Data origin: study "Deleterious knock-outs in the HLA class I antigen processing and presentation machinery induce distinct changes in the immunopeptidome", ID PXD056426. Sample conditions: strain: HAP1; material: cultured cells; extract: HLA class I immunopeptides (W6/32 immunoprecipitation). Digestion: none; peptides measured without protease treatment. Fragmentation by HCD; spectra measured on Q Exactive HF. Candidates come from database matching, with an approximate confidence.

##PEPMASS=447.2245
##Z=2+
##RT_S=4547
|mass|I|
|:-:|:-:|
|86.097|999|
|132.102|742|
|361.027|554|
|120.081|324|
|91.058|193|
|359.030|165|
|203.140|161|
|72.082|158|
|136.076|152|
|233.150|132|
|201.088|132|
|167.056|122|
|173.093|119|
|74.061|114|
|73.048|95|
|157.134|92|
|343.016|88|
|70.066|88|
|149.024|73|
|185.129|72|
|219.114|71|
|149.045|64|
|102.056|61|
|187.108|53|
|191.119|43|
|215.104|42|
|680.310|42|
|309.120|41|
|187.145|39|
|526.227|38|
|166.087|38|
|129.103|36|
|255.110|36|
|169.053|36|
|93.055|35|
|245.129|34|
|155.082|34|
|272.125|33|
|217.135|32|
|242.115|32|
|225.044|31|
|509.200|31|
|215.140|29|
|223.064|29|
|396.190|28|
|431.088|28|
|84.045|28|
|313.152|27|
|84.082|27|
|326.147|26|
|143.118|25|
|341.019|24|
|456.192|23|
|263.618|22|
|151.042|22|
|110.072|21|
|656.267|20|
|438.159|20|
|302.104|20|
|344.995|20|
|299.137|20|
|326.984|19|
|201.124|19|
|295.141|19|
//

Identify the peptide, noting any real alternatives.
- AEANGTFAL (95%)

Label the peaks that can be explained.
{"132.10": "y1", "203.14": "y2", "201.09": "b2", "272.13": "b3", "185.13": "y2-H2O", "526.23": "b6-H2O", "173.09": "a2", "191.12": "FA-CO internal", "219.11": "FA internal", "74.06": "T immonium", "84.05": "E-H2O immonium", "86.10": "L/I immonium", "102.06": "E immonium", "120.08": "F immonium"}

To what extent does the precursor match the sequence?
The m/z should be 447.2218 in theory, so the error is +6.0 ppm.

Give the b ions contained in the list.
b2 and b3.

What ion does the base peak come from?
The ion L/I immonium gives the peak at m/z 86.097; it corresponds to the immonium ion of leucine or isoleucine.

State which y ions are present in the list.
y1 and y2.